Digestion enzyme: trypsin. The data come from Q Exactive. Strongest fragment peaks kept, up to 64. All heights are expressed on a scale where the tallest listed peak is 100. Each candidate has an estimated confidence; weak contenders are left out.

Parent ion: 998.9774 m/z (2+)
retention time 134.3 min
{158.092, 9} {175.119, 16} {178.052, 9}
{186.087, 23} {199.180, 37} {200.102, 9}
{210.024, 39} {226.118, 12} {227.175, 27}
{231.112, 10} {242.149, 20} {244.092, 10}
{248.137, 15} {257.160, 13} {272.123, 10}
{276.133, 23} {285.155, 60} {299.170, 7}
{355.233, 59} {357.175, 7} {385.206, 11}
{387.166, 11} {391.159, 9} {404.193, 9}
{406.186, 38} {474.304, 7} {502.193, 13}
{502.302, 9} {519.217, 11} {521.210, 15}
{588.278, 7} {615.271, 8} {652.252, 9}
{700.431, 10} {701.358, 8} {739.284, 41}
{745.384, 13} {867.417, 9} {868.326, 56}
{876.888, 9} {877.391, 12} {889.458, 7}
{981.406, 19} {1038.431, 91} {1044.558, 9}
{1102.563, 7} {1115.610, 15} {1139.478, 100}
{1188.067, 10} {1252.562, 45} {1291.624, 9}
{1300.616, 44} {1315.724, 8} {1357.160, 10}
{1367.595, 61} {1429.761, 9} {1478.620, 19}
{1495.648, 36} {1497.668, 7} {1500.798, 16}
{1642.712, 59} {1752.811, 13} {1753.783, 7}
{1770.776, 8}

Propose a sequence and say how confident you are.
#1 LLQFQDLTGIESMDQCR [99%]

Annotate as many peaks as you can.
158.092 y1-NH3
175.119 y1
199.180 a2
227.175 b2
242.149 int. LQ
244.092 int. QD
248.137 int. QF-CO
276.133 int. QF
355.233 b3
357.175 int. QDL
391.159 int. FQD
404.193 int. QFQ
406.186 y3
474.304 a4
502.302 b4
519.217 int. QFQD
521.210 y4
652.252 y5
739.284 y6
745.384 b6
868.326 y7
876.888 y15-H2O 2+
877.391 y15-H2O 2+ isotope
981.406 y8
1038.431 y9
1139.478 y10
1252.562 y11
1367.595 y12
1478.620 y13-NH3
1495.648 y13
1642.712 y14
1770.776 y15